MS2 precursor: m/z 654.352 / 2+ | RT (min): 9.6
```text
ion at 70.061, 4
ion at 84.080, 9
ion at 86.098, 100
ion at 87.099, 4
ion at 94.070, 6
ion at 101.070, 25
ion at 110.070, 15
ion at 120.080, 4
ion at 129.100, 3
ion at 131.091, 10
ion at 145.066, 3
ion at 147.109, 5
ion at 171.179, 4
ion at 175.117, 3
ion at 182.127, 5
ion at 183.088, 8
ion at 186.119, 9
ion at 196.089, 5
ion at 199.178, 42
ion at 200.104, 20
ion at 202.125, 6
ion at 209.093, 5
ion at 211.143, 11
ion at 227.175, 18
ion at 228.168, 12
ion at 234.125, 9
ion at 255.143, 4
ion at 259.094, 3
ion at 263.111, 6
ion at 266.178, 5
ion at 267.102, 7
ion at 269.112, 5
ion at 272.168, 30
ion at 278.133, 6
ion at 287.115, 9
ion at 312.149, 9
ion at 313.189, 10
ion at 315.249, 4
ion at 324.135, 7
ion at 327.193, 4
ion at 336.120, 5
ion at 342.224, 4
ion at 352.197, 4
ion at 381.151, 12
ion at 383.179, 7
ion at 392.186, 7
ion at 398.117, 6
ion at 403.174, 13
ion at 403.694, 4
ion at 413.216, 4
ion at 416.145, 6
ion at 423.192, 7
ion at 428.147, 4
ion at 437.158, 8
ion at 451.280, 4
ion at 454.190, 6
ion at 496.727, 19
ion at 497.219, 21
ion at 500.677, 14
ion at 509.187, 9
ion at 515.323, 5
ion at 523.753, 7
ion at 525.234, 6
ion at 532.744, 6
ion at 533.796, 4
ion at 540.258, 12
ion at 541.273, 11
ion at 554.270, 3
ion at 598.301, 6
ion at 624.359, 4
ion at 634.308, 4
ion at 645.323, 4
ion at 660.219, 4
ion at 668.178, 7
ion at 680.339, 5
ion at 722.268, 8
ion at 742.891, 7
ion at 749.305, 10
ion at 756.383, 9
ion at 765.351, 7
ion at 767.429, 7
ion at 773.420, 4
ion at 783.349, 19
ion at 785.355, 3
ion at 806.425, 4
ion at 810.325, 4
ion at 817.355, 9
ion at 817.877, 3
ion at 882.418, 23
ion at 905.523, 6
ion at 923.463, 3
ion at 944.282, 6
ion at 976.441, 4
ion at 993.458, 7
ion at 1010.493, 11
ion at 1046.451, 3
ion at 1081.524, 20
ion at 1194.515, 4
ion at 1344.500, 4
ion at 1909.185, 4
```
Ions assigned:
86.098: L/I immonium
199.178: a2
272.168: y2
101.070: Q immonium
882.418: y7
497.219: y8-NH3++
1081.524: y9
200.104: internal-AQ
496.727: y8-H2O++
783.349: y6
227.175: b2
110.070: H immonium
540.258: y4
381.151: internal-NEH
541.273: y9++
1010.493: y8
313.189: internal-IAQ
267.102: internal-EH
392.186: y6++
383.179: y6-H2O++
765.351: y6-H2O
993.458: y8-NH3
532.744: y9-NH3++
413.216: internal-AQVN
87.099: L/I immonium 13C
645.323: p-H2O++
255.143: y2-NH3
175.117: y1
Leading candidate: IIAQVNEHMPR
Match probability: 0.90
Also possible: none
Calculated mass: 1306.6816 Da; Intensity explained: 52%; Bond coverage: 7 of 10; From protein: Uncharacterized protein LOC409179 (409179, A0A7M7R3E7); Position in protein: 188-198; Protein's organism: Apis mellifera; Measured neutral mass: 1306.689 Da; Residues whose order the peaks leave open: N6-E7, H8-M9

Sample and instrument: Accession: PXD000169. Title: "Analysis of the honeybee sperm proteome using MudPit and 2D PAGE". Species: Apis mellifera. The sample: material: sperm; time: adult male, 2-3 weeks after emergence; method: MudPIT, strong cation exchange then C18, Agilent QTOF. Proteins were proteolysed with trypsin.